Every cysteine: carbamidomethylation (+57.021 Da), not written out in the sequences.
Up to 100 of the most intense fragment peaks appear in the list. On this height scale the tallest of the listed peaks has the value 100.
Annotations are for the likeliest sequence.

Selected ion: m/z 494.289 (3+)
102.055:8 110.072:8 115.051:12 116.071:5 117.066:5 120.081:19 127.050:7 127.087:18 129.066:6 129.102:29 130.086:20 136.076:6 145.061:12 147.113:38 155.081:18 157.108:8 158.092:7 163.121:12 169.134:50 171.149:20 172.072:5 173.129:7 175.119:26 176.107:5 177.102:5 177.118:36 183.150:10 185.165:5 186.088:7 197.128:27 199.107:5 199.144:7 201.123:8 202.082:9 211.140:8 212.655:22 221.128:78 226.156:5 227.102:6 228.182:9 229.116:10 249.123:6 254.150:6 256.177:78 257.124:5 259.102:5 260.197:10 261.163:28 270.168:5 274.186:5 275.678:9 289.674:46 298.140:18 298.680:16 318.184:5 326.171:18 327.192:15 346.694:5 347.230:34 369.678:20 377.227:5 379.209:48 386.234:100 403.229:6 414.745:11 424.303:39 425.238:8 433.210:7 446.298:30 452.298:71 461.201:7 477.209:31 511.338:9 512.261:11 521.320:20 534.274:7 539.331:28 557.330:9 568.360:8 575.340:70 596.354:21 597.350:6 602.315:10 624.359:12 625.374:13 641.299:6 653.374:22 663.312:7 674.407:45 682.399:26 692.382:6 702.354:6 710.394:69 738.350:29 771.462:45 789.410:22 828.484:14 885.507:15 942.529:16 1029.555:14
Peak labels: Imm-E 102.06; int. GG 115.05; int. SG-28 117.07; b2-17^2 120.08; int. SG-18 127.05; int. GP-28 127.09; y1-18 129.10; y1-17 130.09; int. SG 145.06; y1 147.11; int. GP 155.08; int. VP-28 169.13; int. GGG 172.07; int. SL-28 173.13; b3^2 177.12; int. VP 197.13; int. SL 201.12; int. SGG 202.08; a2 228.18; int. VE 229.12; int. GPV 254.15; b2 256.18; int. SGGG 259.10; y2 260.20; b5-18^2 261.16; b5^2 270.17; b6-18^2 289.67; b6^2 298.68; b7-18^2 318.18; int. PVE 326.17; b7^2 327.19; b8-18^2 346.69; y3 347.23; y7-18^2 377.23; y7^2 386.23; y8^2 414.75; a4 424.30; int. PVEV 425.24; y4 446.30; b4 452.30; a5 511.34; b5-18 521.32; b5 539.33; y5-18 557.33; a6 568.36; y5 575.34; b6 596.35; b7 653.37; y6 674.41; a8 682.40; b8-18 692.38; b8 710.39; y7 771.46; y8 828.48; y9 885.51; y10 942.53; y11 1029.56
Hits:
- RVPVSGGGPVEVSLK	0.99
Calculated monoisotopic mass: 1479.8409 Da; Explained intensity: 71%; Backbone bonds with an ion: 13 of 14; Source protein: Serine/threonine protein kinase (MXAN_5696, Q1D0I9); Protein positions: 744-758

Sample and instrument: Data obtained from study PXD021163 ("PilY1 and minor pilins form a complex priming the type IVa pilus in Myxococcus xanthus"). The specimen is from Myxococcus xanthus DK 1622. Recorded for this sample: strain: DK1622 derivative. Proteolytic enzyme: trypsin. Spectra were acquired on Q Exactive.